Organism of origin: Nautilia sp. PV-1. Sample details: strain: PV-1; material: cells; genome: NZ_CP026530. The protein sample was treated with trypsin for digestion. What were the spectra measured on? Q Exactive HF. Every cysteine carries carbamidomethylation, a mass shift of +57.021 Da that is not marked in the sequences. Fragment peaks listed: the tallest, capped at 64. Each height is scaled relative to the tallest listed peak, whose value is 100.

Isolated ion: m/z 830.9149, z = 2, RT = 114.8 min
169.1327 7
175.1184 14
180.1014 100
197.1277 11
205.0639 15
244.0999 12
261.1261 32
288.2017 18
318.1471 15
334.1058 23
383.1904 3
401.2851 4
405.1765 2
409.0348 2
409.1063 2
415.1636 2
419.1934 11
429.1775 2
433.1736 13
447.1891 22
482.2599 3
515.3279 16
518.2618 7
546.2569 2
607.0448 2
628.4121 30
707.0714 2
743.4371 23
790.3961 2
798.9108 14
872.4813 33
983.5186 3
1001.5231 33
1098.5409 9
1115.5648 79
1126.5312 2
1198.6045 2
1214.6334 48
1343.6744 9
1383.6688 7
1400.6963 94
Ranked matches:
1. IM[Oxidation]GEVNEEDLNILR, probability 0.99
Modifications: oxidation on M2
Formula: C69H117N19O26S
Theoretical neutral mass: 1659.8138 Da
Error: +0.9 ppm
Matched intensity: 81%
Bond coverage: 12 of 13
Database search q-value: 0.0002
From protein: GMP synthase [glutamine-hydrolyzing] (guaA, B9L9S5)
Position in protein: 398-411
Order not shown by the fragments: I1-M2
Explained peaks:
169.1327 7 unknown
175.1184 14 y1
180.1014 100 unknown
197.1277 11 b2-CH4SO
205.0639 15 internal M[Oxidation]G
244.0999 12 unknown
261.1261 32 b2
288.2017 18 y2
318.1471 15 b3
334.1058 23 internal M[Oxidation]GE
383.1904 3 b4-CH4SO
401.2851 4 y3
405.1765 2 unknown
409.0348 2 unknown
409.1063 2 unknown
415.1636 2 unknown
419.1934 11 a4
429.1775 2 b4-H2O
433.1736 13 internal M[Oxidation]GEV
447.1891 22 b4
482.2599 3 b5-CH4SO
515.3279 16 y4
518.2618 7 a5
546.2569 2 b5
607.0448 2 unknown
628.4121 30 y5
707.0714 2 unknown
743.4371 23 y6
790.3961 2 unknown
798.9108 14 precursor-CH4SO++
872.4813 33 y7
983.5186 3 y8-H2O
1001.5231 33 y8
1098.5409 9 y9-NH3
1115.5648 79 y9
1126.5312 2 unknown
1198.6045 2 unknown
1214.6334 48 y10
1343.6744 9 y11
1383.6688 7 y12-NH3
1400.6963 94 y12